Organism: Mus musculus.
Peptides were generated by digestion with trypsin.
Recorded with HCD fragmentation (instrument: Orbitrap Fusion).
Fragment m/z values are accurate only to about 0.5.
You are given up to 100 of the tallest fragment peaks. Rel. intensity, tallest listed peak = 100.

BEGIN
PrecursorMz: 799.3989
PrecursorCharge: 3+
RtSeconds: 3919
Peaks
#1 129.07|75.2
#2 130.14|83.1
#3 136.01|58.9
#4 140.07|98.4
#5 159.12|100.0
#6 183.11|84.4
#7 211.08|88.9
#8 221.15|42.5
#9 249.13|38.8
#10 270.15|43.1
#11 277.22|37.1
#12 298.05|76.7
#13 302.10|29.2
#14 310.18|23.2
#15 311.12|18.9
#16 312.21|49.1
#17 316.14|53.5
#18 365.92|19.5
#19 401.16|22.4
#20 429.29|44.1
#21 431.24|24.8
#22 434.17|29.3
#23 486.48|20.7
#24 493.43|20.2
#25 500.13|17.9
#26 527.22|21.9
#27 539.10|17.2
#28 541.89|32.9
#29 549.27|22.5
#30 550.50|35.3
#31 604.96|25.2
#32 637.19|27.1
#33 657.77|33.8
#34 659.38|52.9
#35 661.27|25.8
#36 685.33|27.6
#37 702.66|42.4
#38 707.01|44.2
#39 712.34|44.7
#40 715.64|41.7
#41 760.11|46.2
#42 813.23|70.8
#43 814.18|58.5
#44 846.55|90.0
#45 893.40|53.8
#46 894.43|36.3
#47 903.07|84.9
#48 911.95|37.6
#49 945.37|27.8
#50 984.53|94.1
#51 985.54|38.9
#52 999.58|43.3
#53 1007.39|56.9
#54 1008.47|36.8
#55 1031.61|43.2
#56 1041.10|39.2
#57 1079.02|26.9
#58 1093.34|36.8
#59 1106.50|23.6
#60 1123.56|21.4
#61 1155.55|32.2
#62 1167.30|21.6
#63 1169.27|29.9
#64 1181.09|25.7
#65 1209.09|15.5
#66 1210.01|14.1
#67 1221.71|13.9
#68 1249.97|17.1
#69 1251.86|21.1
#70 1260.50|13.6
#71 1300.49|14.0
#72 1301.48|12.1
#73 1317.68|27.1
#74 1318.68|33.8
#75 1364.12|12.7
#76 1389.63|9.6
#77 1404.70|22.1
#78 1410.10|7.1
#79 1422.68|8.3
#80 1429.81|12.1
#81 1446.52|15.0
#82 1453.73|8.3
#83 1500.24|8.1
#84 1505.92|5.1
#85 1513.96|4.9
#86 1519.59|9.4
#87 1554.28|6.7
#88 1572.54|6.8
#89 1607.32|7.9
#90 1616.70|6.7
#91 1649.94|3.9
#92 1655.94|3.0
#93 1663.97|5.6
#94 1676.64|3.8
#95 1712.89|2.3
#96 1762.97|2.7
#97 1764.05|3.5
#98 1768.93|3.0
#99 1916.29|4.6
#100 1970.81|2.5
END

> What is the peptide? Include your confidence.
DSIIYLTADSPNVMTTFKHDK
Probability: 99%
Runners-up: none found

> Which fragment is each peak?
[(984.53, "y17²⁺"), (846.55, "y15²⁺"), (903.07, "y16²⁺"), (298.05, "b3-H2O"), (129.07, "y1-H2O"), (136.01, "immonium Y"), (1007.39, "y8"), (316.14, "b3"), (659.38, "y11²⁺"), (429.29, "b4"), (999.58, "b18²⁺"), (702.66, "y12²⁺"), (1041.10, "y18²⁺"), (1008.47, "y8 iso1"), (1317.68, "y11"), (1106.50, "y9"), (401.16, "a4"), (1404.70, "y12"), (527.22, "y4"), (1389.63, "b13"), (1519.59, "y13")]

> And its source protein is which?
tRNA methyltransferase 10 homolog C (Trmt10c, Q3UFY8), residues 280 to 300.

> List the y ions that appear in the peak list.
y4, y8, y9, y11, y12, y13, y15, y16, y17 and y18.

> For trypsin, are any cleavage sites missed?
Yes: after K18 (1 in all).

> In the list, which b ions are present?
b3, b4, b13 and b18.